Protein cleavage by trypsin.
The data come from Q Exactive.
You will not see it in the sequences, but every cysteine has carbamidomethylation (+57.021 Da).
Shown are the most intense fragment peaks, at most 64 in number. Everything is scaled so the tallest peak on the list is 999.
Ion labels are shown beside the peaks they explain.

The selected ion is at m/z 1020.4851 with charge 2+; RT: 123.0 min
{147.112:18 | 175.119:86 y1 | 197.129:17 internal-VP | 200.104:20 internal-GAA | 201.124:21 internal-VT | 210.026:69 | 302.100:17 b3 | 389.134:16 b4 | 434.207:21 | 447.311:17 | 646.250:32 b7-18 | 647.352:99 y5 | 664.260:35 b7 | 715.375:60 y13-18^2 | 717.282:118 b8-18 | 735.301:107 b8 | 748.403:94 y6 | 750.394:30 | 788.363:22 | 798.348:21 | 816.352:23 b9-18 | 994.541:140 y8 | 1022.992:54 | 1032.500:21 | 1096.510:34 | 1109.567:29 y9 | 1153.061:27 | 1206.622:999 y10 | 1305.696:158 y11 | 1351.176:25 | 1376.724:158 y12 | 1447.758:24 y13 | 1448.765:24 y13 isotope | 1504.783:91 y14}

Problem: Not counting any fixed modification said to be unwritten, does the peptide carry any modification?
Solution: No, nothing to report.

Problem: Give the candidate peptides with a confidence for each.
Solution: {"DGESFGAAVPDFVTPEFVR": 0.99}

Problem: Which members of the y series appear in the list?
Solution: y1, y5, y6, y8, y9, y10, y11, y12, y13 and y14.

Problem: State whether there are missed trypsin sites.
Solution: There are none.

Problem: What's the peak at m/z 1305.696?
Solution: Assignment for m/z 1305.696: y11, i.e. the last 11 residues (VPDFVTPEFVR), charge 1+.

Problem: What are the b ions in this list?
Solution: b3, b4, b7 and b8.